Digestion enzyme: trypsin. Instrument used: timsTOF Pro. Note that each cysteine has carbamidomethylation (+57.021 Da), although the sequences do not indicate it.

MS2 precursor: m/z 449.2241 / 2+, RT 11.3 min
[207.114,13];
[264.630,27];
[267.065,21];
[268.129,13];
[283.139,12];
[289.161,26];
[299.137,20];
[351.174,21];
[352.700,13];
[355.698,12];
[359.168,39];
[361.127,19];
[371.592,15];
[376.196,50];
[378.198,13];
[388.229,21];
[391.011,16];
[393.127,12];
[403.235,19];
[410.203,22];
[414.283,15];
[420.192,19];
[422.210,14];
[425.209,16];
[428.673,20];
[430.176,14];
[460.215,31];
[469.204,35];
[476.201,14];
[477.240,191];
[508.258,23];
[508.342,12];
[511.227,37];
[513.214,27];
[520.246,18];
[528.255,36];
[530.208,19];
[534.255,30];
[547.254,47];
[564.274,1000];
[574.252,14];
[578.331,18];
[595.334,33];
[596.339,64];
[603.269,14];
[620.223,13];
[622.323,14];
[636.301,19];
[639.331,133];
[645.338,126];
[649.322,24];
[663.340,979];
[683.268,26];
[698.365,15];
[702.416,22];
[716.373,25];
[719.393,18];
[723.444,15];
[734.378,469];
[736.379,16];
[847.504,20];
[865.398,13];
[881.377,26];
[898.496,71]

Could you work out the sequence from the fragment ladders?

A neutral mass of 896.434 Da follows from the precursor at m/z 449.2241 with charge 2+.

Reading the y ions from the C-terminus, with water plus a proton (19.018) as the start:
y2 289.161: +270.143 = a gap consistent with N + R
y3 376.196: +87.035 = S
y4 477.240: +101.044 = T
y5 564.274: +87.034 = S
y6 663.340: +99.066 = V
y7 734.378: +71.038 = A
From the final y ion to the full peptide (MH+): 163.06 = Y

That gives YAVSTS(270.143 Da); these steps do not settle the rest.

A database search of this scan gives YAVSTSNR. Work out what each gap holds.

270.143 = NR (calculated 270.144)
Calculated mass 896.435 Da; observed 896.434 Da.

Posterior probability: 99%
Fragment matches: 289.161 [y_2 +NR] | 376.196 [y_3 +S] | 477.240 [y_4 +T] | 564.274 [y_5 +S] | 663.340 [y_6 +V] | 734.378 [y_7 +A] | 359.168 [y_3-NH3] | 460.215 [y_4-NH3] | 716.373 [y_7-H2O] | 207.114 [a_2]